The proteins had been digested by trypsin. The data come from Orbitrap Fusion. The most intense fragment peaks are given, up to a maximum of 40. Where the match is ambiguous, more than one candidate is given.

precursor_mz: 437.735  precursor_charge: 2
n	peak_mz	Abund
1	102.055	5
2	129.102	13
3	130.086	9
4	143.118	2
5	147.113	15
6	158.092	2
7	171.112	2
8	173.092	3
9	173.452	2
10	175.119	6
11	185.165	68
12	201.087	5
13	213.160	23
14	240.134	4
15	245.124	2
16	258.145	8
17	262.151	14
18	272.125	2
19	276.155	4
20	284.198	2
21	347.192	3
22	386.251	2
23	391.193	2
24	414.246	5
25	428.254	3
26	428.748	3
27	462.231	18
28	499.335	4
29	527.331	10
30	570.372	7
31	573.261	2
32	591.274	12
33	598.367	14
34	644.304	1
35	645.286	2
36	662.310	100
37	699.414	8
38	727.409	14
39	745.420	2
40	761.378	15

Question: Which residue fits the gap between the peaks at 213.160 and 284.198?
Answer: Difference 71.038, in line with alanine (A) (residue mass 71.037).

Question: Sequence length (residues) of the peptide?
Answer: Peptide length = 8 residues.

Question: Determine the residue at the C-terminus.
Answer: Arginine, symbol R.

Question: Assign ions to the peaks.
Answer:
175.12,y(1)
262.15,y(2)
391.19,y(3)
462.23,y(4)
591.27,y(5)
662.31,y(6)
761.38,y(7)
213.16,b(2)
284.20,b(3)
158.09,y(1)-NH3
245.12,y(2)-NH3
573.26,y(5)-H2O
644.30,y(6)-H2O
645.29,y(6)-NH3
185.17,a(2)
143.12,int VA-CO
171.11,int VA
173.09,int AE-CO
201.09,int AE
272.13,int AEA
102.06,Imm-E

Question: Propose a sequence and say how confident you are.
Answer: IVAEAESR
Estimated probability: 99%
Likely co-fragmented peptide: RGSILAEK [z=2] - y(1) 147.11, y(2) 276.16, y(3) 347.19, b(4) 414.25, b(5) 527.33, b(6) 598.37, b(7) 727.41